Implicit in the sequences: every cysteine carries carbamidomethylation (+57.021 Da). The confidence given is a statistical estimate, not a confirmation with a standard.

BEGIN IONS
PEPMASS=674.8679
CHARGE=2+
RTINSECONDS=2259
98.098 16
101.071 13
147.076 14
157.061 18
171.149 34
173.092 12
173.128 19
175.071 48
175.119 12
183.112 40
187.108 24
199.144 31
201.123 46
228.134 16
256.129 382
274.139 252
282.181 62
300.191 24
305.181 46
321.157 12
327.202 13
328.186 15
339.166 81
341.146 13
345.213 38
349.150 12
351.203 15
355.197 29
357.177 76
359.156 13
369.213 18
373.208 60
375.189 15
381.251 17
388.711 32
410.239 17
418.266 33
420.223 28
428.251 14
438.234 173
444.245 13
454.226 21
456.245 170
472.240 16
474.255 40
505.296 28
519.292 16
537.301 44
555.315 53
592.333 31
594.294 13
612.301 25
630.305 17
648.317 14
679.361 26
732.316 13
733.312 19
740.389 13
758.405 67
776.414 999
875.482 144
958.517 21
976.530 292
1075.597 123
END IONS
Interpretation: SSVVTVPSSSLGTK, 0.99
Precursor mass error: -2.5 ppm
Intensity explained: 81%
Neutral mass: 1347.721 Da
Peak identities:
  147.076 a2
  157.061 b2-H2O
  171.149 int(VV-CO)
  173.128 int(VT-CO)
  175.071 b2
  183.112 int(VT-H2O)
  187.108 int(SV)
  199.144 int(VV)
  201.123 int(VT)
  256.129 b3-H2O
  274.139 b3
  282.181 int(VVT-H2O)
  300.191 int(VVT)
  305.181 y3
  345.213 a4
  355.197 b4-H2O
  359.156 int(PSSS)
  373.208 b4
  375.189 int(SSSL)
  388.711 y8++
  418.266 y4
  456.245 b5-H2O
  472.240 int(PSSSL)
  474.255 b5
  505.296 y5
  555.315 b6-H2O
  592.333 y6
  679.361 y7
  758.405 y8-H2O
  776.414 y8
  875.482 y9
  958.517 y10-H2O
  976.530 y10
  1075.597 y11

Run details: The sample analysed here came from Homo sapiens. The sample: material: serum antibodies; extract: desmoglein affinity-purified (bound) fraction; method: LC-MS/MS, Q Exactive Plus. Spectra were acquired by HCD fragmentation.